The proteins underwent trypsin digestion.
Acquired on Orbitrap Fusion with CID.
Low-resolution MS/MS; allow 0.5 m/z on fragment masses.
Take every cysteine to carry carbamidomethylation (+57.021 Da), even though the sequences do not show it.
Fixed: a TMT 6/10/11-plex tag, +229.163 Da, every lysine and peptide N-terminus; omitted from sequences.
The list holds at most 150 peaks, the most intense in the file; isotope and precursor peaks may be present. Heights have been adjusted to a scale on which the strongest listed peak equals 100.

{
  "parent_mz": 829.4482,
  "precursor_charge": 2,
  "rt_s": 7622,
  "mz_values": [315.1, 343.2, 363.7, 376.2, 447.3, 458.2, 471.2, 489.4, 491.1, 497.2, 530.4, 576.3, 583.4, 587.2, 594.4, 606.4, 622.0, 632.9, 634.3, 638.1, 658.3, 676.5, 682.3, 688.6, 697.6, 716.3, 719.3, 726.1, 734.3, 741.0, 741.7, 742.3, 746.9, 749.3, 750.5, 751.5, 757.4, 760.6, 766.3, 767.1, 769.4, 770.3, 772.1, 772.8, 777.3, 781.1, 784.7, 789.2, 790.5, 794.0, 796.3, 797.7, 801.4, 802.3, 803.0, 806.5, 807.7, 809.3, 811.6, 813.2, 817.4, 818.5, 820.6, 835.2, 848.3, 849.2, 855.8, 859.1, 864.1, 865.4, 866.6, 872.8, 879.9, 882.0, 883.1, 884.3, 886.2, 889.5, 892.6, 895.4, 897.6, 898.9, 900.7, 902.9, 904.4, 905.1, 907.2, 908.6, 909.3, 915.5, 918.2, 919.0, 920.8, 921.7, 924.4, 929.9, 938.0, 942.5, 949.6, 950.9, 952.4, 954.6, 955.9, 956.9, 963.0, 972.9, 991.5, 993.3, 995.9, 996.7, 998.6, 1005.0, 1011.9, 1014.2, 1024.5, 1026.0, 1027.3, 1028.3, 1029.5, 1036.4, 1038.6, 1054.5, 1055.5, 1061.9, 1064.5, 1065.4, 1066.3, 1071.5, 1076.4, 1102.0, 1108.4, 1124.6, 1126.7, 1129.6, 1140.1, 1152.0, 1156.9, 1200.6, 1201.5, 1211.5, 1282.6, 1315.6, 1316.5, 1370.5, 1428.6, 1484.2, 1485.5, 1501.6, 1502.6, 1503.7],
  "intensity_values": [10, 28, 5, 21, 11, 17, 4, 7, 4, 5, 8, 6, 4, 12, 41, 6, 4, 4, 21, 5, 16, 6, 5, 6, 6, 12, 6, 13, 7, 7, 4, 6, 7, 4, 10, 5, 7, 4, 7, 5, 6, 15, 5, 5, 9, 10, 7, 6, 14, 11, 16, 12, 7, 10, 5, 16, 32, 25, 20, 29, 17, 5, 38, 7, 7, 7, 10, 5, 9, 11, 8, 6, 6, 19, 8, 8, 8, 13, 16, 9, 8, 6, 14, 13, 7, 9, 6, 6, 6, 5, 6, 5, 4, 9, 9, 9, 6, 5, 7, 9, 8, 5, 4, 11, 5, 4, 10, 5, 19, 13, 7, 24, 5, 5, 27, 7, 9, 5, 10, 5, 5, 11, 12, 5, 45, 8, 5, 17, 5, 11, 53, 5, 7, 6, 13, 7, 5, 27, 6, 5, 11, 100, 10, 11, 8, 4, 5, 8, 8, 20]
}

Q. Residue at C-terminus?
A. Lysine (K).

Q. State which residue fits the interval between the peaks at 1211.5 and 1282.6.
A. The gap equals 71.1 and corresponds to alanine (A), which has a residue mass of 71.0.

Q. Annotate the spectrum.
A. y1 376.2 | y2 447.3 | y3 594.4 | y6 924.4 | y7 1071.5 | y8 1200.6 | y9 1315.6 | y9^2+ 658.3 | b1 343.2 | b2 458.2 | b3 587.2 | b4 734.3 | b7 1064.5 | b8 1211.5 | b9 1282.6 | y3-H2O 576.3 | y7-NH3 1054.5 | b4-H2O 716.3 | b5-H2O 817.4 | a1 315.1 | precursor-H2O^2+ 820.6 | b5-H2O iso1 818.5 | b7 iso1 1065.4 | y8 iso1 1201.5 | y9 iso1 1316.5

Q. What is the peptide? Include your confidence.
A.
- LDEFTNDFAK, probability 0.99